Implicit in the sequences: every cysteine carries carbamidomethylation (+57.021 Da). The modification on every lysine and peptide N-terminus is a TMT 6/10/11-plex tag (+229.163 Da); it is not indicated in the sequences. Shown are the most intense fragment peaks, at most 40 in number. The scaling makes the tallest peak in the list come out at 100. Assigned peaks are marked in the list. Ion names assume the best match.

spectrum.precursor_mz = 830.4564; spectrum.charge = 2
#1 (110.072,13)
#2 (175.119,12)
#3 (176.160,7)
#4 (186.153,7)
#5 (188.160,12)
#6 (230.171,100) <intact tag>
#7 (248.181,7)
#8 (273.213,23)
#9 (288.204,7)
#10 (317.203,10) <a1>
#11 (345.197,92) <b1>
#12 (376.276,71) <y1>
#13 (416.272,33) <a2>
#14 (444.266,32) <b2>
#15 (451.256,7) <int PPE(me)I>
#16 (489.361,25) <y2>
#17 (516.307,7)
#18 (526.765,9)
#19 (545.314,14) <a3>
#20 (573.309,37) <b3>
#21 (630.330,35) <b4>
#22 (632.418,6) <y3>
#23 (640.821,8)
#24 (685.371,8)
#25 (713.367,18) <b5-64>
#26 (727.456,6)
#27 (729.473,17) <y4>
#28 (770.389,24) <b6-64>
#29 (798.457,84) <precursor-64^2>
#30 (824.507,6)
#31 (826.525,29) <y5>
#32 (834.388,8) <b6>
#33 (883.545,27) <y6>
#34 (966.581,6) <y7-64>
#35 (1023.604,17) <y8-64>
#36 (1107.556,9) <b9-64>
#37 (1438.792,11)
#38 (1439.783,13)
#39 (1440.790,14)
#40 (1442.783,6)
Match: DVEGM(ox)GPPE(me)IK 90%
Mods: oxidation on M5 and methylation on E9
Theoretical neutral mass: 1658.8955 Da
Precursor mass error: +1.7 ppm
Taxon: Mus musculus
Observed mass: 1658.898 Da
Order not fixed by the main ion series: none

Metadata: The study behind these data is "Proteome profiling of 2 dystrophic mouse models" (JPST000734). The sample was sourced from Mus musculus. Sample details: strain: C57BL/6 background; material: tibialis anterior muscle; health: mixed: healthy and Duchenne muscular dystrophy models; multiplexed genotypes: wild type, mdx, mdx52 (3 mice each); fraction: IEF fraction 36. Digestion protease: trypsin. Recorded with HCD fragmentation (instrument: Q Exactive).